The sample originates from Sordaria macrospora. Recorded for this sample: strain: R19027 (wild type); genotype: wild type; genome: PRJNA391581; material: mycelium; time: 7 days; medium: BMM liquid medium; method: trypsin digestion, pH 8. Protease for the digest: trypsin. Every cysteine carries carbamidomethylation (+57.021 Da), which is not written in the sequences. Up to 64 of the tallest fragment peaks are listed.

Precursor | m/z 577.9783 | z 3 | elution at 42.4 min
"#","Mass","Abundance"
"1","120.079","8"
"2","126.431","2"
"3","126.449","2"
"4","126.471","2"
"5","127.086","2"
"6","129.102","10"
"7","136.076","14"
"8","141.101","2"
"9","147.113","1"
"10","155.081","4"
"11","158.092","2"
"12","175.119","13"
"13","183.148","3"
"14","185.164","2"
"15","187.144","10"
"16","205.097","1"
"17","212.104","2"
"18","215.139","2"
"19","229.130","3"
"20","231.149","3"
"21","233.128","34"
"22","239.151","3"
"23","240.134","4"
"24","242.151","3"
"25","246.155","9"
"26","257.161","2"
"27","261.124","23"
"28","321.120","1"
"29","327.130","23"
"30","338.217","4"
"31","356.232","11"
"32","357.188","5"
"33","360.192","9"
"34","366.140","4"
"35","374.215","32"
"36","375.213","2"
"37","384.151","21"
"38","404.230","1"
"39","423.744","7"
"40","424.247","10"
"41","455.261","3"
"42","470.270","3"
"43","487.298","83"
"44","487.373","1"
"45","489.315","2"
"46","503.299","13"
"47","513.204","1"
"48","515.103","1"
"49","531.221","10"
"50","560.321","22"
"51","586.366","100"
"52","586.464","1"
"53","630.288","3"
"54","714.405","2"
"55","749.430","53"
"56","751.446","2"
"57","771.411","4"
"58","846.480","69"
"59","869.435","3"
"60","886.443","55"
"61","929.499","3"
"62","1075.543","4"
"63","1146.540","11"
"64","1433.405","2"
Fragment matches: 175.119 [y1+] | 246.155 [y2+] | 374.215 [y3+] | 487.298 [y4+] | 586.366 [y5+] | 749.430 [y6+] | 375.213 [y6++] | 846.480 [y7+] | 423.744 [y7++] | 1075.543 [y10+] | 257.161 [b2+] | 356.232 [b3+] | 503.299 [b4+] | 560.321 [b5+] | 714.405 [b7+] | 771.411 [b8+] | 886.443 [b9+] | 1146.540 [b11+] | 158.092 [y1-NH3+] | 229.130 [y2-NH3+] | 357.188 [y3-NH3+] | 470.270 [y4-NH3+] | 239.151 [b2-H2O+] | 240.134 [b2-NH3+] | 120.079 [b2-H2O++] | 338.217 [b3-H2O+] | 127.086 [internal GP-CO] | 155.081 [internal GP] | 205.097 [internal FG] | 212.104 [internal GPG] | 233.128 [internal PY-CO] | 242.151 [internal LQ] | 261.124 [internal PY] | 327.130 [internal PGGD] | 360.192 [internal PYV] | 136.076 [immonium Y]
Putative peptide: KQVFGPGGDPYVLQAR
Reliability: almost certain
Chemical formula: C79H122N22O22
Monoisotopic mass: 1730.9104 Da
Cleavages seen: 14 of 15
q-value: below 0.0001
Protein match: Aldose 1-epimerase (SMACR_06243, A0A8S8ZRD0)
Residues: 428-443
Taxon: Sordaria macrospora
Measured neutral mass: 1730.913 Da